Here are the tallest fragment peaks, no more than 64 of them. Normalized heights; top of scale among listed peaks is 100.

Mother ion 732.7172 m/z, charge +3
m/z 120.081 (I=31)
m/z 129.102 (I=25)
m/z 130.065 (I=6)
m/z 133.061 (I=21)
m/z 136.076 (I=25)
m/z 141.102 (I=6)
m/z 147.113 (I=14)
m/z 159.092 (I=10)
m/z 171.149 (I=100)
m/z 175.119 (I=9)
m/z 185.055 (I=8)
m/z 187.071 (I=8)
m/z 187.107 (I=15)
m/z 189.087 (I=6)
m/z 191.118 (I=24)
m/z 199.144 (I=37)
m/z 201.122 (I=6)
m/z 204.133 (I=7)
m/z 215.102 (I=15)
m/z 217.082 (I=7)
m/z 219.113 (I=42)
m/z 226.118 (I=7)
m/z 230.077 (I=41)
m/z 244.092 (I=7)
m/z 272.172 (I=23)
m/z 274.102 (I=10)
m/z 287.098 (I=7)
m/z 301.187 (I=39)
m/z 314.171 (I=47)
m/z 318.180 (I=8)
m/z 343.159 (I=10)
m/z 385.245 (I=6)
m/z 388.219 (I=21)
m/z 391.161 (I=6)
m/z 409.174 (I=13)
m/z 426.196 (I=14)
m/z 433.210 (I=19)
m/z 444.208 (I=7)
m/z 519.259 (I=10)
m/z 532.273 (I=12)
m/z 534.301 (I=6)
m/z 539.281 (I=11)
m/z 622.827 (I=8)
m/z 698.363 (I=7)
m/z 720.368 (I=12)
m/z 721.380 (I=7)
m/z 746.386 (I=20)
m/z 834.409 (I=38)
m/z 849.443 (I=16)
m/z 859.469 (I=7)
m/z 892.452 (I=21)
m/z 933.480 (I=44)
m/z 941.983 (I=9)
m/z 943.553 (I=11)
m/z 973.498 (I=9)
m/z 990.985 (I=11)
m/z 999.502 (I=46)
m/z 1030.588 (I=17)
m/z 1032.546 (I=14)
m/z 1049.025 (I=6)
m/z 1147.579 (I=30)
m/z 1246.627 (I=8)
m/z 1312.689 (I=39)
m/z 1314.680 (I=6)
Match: VVDVNDNKPEININLMSPGK
Probability: 99%
Could also be: n/a
Formula: C94H158N26O32S; Error: +1.9 ppm; Share of listed intensity explained: 51%; Protein match: Protocadherin-18 (PCDH18, Q9HCL0); Measured neutral mass: 2195.130 Da
Annotated peaks:
a2	171.15
b3	314.17
y18++	999.50
y17-NH3++	933.48
internal-ND	230.08
y3	301.19
y12	1312.69
b2	199.14
y1-H2O	129.10
y16++	892.45
y4	388.22
y7	746.39
internal-VD	215.10
y2-NH3	187.11
y1	147.11
y18-NH3++	990.99
y5	519.26
y17++	941.98
y2	204.13
y8	859.47
y19++	1049.03

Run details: Organism: Homo sapiens. Sample details: material: cell line; strain: TOV112DR. enzyme=trypsin. Fragmentation method: HCD.